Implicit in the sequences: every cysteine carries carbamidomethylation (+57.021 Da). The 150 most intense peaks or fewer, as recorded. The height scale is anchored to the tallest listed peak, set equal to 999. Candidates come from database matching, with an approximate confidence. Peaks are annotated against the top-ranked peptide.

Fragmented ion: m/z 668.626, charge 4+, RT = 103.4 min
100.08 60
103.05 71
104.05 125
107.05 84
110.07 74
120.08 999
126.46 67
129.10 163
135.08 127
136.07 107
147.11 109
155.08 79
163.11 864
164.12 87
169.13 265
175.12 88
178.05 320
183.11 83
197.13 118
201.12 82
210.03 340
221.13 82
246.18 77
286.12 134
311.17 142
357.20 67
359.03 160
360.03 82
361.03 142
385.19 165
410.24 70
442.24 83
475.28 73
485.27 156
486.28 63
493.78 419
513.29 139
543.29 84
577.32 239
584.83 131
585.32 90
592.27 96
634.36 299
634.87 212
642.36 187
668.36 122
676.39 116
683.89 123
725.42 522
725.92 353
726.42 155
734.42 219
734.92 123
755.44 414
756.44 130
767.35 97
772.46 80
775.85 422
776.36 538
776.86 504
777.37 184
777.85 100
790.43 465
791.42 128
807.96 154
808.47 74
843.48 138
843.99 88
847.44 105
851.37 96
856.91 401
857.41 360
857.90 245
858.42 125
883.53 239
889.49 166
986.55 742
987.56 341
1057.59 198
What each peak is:
m/z 147.11: y(1) +K
m/z 246.18: y(2) +V
m/z 577.32: y(5) +TTE
m/z 676.39: y(6) +V
m/z 790.43: y(7) +N
m/z 889.49: y(8) +V
m/z 986.55: y(9) +P
m/z 493.78: y(9)²⁺
m/z 1057.59: y(10) +A
m/z 543.29: b(5)
m/z 642.36: b(6) +V
m/z 755.44: b(7) +L
m/z 883.53: b(8) +K
m/z 584.83: b(11)²⁺ +PGM
m/z 634.36: b(12)²⁺ +V
m/z 683.89: b(13)²⁺ +V
m/z 734.42: b(14)²⁺ +T
m/z 807.96: b(15)²⁺ +F
m/z 843.48: b(16)²⁺ +A
m/z 129.10: y(1)-H2O
m/z 120.08: b(2)-NH3²⁺
m/z 725.42: b(14)-H2O²⁺
m/z 155.08: internal-PG
m/z 169.13: internal-PV-CO
m/z 183.11: internal-VT-H2O
m/z 197.13: internal-PV
m/z 201.12: internal-VT
m/z 286.12: internal-PGM
m/z 311.17: internal-PVN
m/z 385.19: internal-PGMV
m/z 410.24: internal-PVNV
m/z 104.05: imm(M)
m/z 634.87: b(12)²⁺ isotope
m/z 725.92: b(14)-H2O²⁺ isotope
m/z 726.42: b(14)-H2O²⁺ 2nd isotope
m/z 734.92: b(14)²⁺ isotope
m/z 756.44: b(7) isotope
m/z 987.56: y(9) isotope
Putative peptide: RVETGVLKPGMVVTFAPVNVTTEVK (near certain)
Mods: none
Chemical formula: C120H203N31O35S
Calculated monoisotopic mass: 2670.4779 Da
Matched intensity: 55%
Backbone bonds with an ion: 16 of 24
Order not shown by the fragments: R1-G5, P9-M11, T21-E23

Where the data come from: The sample under study is from Homo sapiens. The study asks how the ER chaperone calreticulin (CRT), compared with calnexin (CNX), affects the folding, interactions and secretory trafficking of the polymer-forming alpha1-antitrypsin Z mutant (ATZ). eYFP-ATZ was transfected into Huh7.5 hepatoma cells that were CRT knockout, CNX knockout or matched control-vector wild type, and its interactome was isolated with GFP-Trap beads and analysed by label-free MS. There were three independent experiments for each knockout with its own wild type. Conditions of this sample: strain: Huh7.5; material: hepatoma cells; treatment: transfected with eYFP-ATZ; extract: GFP-Trap pull-down of eYFP-ATZ. The proteins underwent trypsin digestion. Fragmentation technique: HCD.